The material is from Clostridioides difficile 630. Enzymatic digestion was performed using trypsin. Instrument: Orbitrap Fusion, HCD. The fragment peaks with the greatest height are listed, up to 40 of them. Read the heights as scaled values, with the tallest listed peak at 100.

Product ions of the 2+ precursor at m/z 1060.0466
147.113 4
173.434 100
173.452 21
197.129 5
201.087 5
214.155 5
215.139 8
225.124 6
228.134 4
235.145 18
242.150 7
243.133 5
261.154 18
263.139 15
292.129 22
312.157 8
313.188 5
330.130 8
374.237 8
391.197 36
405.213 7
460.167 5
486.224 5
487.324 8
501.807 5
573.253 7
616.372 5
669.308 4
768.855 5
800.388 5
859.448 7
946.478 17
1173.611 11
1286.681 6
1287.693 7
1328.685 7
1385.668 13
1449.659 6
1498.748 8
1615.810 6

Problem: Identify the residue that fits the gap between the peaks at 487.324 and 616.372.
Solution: The residue matching the gap of 129.048 is glutamate (E), residue mass 129.043.

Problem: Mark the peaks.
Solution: 147.113 -> y1+, 261.154 -> y2+, 374.237 -> y3+, 487.324 -> y4+, 616.372 -> y5+, 859.448 -> y7+, 1286.681 -> y11+, 1615.810 -> y14+, 263.139 -> b2+, 391.197 -> b3+, 946.478 -> b8+, 1173.611 -> b10+, 235.145 -> a2+, 313.188 -> int. QIA, 330.130 -> int. AEE, 405.213 -> int. YQI, 460.167 -> int. SNEE, 1287.693 -> y11+ 13C

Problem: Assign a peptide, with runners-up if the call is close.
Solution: VYQIAEELNISNEELINK - almost certain